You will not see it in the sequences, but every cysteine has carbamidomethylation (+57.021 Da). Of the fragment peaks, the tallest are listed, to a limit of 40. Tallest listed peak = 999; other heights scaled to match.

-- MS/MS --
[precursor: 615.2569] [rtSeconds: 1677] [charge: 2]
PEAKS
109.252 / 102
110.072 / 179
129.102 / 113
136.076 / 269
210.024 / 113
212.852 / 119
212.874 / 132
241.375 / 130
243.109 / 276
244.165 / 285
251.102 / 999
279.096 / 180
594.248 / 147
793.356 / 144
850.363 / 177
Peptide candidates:
* DYTGAQSYTHS, probability 0.99
Modifications: none; Formula: C52H72N14O21; Monoisotopic mass: 1228.4996 Da; Explained intensity: 70%; Bond coverage: 5 of 10; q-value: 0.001; Organism: Rattus norvegicus; Measured neutral mass: 1228.499 Da; Order not shown by the fragments: D1-Y2, A5-Q6, S7-T9, H10-S11
Fragment annotation: H immonium = 110.072 | Y immonium = 136.076 | y2 = 243.109 | a2 = 251.102 | b2 = 279.096 | y5 = 594.248 | y7 = 793.356 | y8 = 850.363

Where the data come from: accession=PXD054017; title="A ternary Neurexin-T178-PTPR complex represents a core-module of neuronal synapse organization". Species listed for the study: Mus musculus and Rattus norvegicus. Digestion enzyme: trypsin.